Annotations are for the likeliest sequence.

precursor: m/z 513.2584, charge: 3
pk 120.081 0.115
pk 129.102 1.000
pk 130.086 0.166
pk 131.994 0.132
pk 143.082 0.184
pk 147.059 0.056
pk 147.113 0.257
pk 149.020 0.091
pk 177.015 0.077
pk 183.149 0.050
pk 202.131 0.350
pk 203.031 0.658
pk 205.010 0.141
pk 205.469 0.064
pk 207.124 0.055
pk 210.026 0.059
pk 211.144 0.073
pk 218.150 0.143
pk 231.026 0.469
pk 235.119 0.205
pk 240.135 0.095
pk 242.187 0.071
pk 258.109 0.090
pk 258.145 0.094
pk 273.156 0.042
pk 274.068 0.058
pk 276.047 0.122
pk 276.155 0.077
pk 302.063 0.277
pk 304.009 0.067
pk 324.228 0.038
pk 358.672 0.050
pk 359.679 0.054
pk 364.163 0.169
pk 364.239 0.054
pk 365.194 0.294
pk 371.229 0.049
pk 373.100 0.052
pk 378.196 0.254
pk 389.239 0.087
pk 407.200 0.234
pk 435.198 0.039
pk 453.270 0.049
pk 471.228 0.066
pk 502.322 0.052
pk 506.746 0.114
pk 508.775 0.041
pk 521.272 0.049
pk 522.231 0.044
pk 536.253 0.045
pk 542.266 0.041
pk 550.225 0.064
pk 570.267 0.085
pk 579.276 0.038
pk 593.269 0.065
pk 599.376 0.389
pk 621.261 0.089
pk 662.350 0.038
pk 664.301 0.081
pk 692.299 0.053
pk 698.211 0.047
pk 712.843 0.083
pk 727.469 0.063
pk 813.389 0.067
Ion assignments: 147.113 y1 +K, 276.155 y2 +E, 389.239 y3 +L, 502.322 y4 +L, 599.376 y5 +P, 727.469 y6 +K, 364.239 y6(2+), 508.775 y8(2+) +C(cam)E, 712.843 y11(2+) +KEC(triox), 242.187 b2 +LK, 371.229 b3 +E, 129.102 y1-H2O, 130.086 y1-NH3, 258.145 y2-H2O
Best hit: LKEC(triox)C(cam)EKPLLEK
Reliability: probable, 90%
PTMs: trioxidation on C4 and carbamidomethylation on C5 | Elemental formula: C64H112N16O23S2 | Calculated monoisotopic mass: 1536.7528 Da | Cleavages seen: 10 of 11 | Protein: Albumin (ALB, P02768) | Species: Homo sapiens | Measured neutral mass: 1536.753 Da

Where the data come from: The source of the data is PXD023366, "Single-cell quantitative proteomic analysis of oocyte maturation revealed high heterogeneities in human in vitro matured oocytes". Sampled organism(s): Homo sapiens. Sample conditions: material: oocyte (single cell); time: metaphase II; treatment: in vivo maturation. Protein digestion was performed with trypsin. Setup: Q Exactive HF, HCD.